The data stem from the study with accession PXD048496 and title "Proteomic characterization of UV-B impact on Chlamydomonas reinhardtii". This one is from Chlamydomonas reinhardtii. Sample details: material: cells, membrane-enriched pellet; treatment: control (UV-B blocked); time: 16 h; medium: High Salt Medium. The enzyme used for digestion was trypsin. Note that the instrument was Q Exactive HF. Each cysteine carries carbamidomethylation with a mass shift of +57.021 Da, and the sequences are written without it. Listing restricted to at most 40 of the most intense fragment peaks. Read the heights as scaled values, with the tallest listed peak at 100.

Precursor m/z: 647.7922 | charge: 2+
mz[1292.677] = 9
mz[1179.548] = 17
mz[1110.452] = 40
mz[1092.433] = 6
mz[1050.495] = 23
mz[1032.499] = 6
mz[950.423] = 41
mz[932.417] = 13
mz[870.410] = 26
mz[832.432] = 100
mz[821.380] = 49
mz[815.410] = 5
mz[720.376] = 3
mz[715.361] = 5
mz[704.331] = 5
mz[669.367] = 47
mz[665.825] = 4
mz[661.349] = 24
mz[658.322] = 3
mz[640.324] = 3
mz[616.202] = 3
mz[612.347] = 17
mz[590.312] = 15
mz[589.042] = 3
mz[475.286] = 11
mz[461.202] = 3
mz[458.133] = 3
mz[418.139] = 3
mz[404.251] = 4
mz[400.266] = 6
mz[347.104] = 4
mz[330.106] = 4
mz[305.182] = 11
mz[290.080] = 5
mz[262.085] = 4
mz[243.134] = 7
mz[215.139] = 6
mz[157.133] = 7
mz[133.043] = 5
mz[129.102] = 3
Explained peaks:
ion	m/z
y1-H2O	129.102
imm C(cam)	133.043
a2	157.133
y3	305.182
CAD internal	347.104
y4	404.251
CADA internal	418.139
y5	475.286
y6	590.312
y7	661.349
y8	821.380
y9-H2O	932.417
y9	950.423
y10-H2O	1092.433
y10	1110.452
First choice: ALCECADAVSAK - 99%
Formula: C51H87N15O20S2
Monoisotopic mass: 1293.5693 Da
Error: +0.4 ppm
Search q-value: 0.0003
Protein match: Amino acid transporter transmembrane domain-containing protein (CHLRE_03g168550v5, A8IF06)
Protein's organism: Chlamydomonas reinhardtii
Observed mass: 1293.570 Da